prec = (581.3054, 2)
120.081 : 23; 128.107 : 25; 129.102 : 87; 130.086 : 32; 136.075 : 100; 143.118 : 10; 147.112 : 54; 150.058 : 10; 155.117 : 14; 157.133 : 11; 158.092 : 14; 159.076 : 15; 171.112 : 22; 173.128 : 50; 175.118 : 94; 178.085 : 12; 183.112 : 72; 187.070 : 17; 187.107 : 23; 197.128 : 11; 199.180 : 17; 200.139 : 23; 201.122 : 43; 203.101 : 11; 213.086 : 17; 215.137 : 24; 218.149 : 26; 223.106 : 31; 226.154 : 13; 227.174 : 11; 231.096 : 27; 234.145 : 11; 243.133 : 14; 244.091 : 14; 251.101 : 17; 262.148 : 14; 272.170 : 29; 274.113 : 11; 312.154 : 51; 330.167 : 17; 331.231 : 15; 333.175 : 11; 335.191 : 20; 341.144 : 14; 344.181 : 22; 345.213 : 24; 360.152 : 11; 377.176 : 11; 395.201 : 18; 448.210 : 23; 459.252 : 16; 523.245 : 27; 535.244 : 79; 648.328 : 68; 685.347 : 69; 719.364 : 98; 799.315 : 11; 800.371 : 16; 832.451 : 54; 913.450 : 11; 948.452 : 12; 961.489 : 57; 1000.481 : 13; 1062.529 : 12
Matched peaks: 175.118 (y1); 377.176 (y3); 448.210 (y4); 535.244 (y5); 648.328 (y6); 719.364 (y7); 832.451 (y8); 961.489 (y9); 1062.529 (y10); 201.122 (b2); 330.167 (b3); 158.092 (y1-17); 360.152 (y3-17); 183.112 (b2-18); 312.154 (b3-18); 173.128 (a2); 159.076 (int(SA)); 203.101 (int(TE-28)); 213.086 (int(TE-18)); 215.137 (int(EL-28)); 231.096 (int(TE)); 243.133 (int(EL)); 344.181 (int(TEL))
Ranking: {"VTELALSASDR": "high"}
Chemical formula: C48H84N14O19 | Calculated mass: 1160.6037 Da | Cleavages seen: 9 of 10 | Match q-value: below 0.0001 | From protein: DNA-dependent protein kinase catalytic subunit (Prkdc, P97313) | Neutral mass: 1160.596 Da | Stretches of unproven order: S9-D10
Likely also present: YSLDPENPTK (2+), giving 147.112 (y1); 251.101 (b2); 345.213 (y3); 459.252 (y4); 685.347 (y6); 800.371 (y7)

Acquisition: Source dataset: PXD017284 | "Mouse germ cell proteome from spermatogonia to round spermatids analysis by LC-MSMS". Derived from Mus musculus. Sample conditions: material: male germ cells; fraction: fraction 1. The protease here was trypsin. Spectra from Q Exactive HF, fragmentation method HCD.